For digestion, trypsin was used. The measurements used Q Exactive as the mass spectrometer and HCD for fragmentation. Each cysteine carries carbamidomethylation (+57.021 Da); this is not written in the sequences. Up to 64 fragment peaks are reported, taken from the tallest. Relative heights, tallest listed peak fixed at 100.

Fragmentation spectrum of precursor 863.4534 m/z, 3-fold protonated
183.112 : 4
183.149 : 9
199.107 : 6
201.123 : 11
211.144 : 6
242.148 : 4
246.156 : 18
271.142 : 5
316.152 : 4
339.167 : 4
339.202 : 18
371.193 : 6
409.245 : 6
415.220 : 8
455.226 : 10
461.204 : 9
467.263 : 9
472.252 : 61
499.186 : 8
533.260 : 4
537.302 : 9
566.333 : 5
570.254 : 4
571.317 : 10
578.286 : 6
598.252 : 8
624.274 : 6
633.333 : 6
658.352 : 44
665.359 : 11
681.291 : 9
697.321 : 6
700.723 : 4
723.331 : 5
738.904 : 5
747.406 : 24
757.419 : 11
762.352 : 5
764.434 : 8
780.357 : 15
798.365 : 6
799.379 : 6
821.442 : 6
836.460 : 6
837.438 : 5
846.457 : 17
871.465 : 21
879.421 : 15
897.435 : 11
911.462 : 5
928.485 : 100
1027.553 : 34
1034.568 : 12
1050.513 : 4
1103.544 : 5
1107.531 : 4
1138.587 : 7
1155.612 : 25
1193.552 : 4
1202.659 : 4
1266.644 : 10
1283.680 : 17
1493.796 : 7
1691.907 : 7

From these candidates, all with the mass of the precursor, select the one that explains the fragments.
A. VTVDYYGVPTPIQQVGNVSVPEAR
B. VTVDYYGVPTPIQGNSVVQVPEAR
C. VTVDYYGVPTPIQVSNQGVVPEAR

Option A. Matched b and y fragment ions: 19 for A, 14 for B and 14 for C.

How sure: near certain
Fragment ions: 183.112 b2-H2O+, 183.149 int(PI-CO), 199.107 int(PT), 201.123 b2+, 211.144 int(PI), 242.148 int(IQ), 246.156 y2+, 271.142 int(VGN), 316.152 int(TVD), 339.202 int(PIQ), 409.245 int(PTPI), 415.220 b4+, 455.226 y4-NH3+, 467.263 int(PIQQ), 472.252 y4+, 499.186 int(DYYG), 537.302 int(PTPIQ), 566.333 int(PIQQV), 571.317 y5+, 578.286 b5+, 633.333 y12-H2O++, 658.352 y6+, 665.359 int(PTPIQQ), 723.331 b6-H2O+, 747.406 y14++, 757.419 y7+, 780.357 b7-H2O+, 798.365 b7+, 846.457 y16++, 871.465 y8+, 879.421 b8-H2O+, 897.435 b8+, 911.462 y9-NH3+, 928.485 y9+, 1027.553 y10+, 1138.587 y11-NH3+, 1155.612 y11+, 1266.644 y12-NH3+, 1283.680 y12+, 1493.796 y14+, 1691.907 y16+